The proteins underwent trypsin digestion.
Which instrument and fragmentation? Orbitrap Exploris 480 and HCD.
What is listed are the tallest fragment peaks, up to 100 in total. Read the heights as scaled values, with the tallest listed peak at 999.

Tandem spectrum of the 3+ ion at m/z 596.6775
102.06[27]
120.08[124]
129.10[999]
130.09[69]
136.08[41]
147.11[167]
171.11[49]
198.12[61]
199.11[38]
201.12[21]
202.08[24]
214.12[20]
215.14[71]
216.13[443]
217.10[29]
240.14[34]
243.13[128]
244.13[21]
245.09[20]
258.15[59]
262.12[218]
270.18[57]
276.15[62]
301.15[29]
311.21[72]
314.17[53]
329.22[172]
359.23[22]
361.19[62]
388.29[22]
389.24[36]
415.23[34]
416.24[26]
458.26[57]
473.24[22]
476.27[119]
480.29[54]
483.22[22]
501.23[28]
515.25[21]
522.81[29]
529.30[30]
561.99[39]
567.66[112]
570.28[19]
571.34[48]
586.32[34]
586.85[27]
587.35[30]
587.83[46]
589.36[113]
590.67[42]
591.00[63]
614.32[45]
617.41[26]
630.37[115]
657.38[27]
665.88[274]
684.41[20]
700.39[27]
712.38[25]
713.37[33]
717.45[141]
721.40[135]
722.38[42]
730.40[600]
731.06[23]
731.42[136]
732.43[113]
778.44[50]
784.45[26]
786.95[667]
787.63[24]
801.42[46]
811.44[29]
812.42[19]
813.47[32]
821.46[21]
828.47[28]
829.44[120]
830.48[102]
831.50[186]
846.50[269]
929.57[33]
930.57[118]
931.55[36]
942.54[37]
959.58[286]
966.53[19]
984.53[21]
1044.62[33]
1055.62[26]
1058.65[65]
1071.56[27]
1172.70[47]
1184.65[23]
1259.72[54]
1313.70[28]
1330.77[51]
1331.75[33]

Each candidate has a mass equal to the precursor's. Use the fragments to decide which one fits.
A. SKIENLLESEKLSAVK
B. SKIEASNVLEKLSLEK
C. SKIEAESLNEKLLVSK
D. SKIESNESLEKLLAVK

The peptide is SKIEASNVLEKLSLEK (B).

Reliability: 0.99
Interpreted peaks: {"147.11": "y1", "276.15": "y2", "389.24": "y3", "476.27": "y4", "589.36": "y5", "717.45": "y6", "359.23": "y6++", "846.50": "y7", "959.58": "y8", "480.29": "y8++", "1058.65": "y9", "1172.70": "y10", "586.85": "y10++", "1259.72": "y11", "630.37": "y11++", "1330.77": "y12", "665.88": "y12++", "730.40": "y13++", "786.95": "y14++", "567.66": "y15+++", "216.13": "b2", "329.22": "b3", "458.26": "b4", "529.30": "b5", "829.44": "b8", "415.23": "b8++", "942.54": "b9", "1071.56": "b10", "700.39": "b13++", "821.46": "b15++", "129.10": "y1-H2O", "130.09": "y1-NH3", "258.15": "y2-H2O", "571.34": "y5-H2O", "657.38": "y12-NH3++", "721.40": "y13-H2O++", "778.44": "y14-NH3++", "198.12": "b2-H2O", "199.11": "b2-NH3", "311.21": "b3-H2O", "811.44": "b8-H2O", "812.42": "b8-NH3", "590.67": "parent-H2O+++", "591.00": "parent-NH3+++", "201.12": "int LS", "202.08": "int SN", "214.12": "int NV", "215.14": "int IE-CO", "243.13": "int IE", "301.15": "int SNV", "314.17": "int IEA", "102.06": "E immonium", "587.35": "y10++ M+1"}